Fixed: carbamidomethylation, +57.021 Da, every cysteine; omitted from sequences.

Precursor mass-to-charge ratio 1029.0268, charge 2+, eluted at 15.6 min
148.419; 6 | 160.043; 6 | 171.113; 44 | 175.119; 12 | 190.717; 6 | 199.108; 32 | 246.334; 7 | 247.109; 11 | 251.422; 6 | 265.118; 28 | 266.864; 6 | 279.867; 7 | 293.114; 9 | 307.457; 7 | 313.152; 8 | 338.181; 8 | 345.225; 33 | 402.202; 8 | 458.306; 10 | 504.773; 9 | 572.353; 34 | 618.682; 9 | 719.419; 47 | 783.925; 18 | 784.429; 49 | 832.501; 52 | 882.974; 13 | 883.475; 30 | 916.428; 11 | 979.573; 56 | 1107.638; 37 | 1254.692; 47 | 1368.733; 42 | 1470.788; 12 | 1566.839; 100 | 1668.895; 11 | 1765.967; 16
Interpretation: EYPTPTNFQFLFNLGLR
Chance of being right: 0.99
Close rivals: n/a
Elemental formula: C98H141N23O26; Precursor error: -1.3 ppm; Explained intensity: 73%; Bond coverage: 12 of 16; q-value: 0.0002; Precursor neutral mass: 2056.039 Da; Order not shown by the fragments: E1-Y2, P3-T4, P5-T6, G15-L16
Ion assignments: {"LG internal": 171.113, "y1": 175.119, "PT internal": 199.108, "a2": 265.118, "b2": 293.114, "PTN internal": 313.152, "y3": 345.225, "y4": 458.306, "y5": 572.353, "y6": 719.419, "y13²⁺": 783.925, "y7": 832.501, "y15²⁺": 882.974, "y8": 979.573, "y9": 1107.638, "y10": 1254.692, "y11": 1368.733, "y13": 1566.839}

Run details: Digestion: trypsin.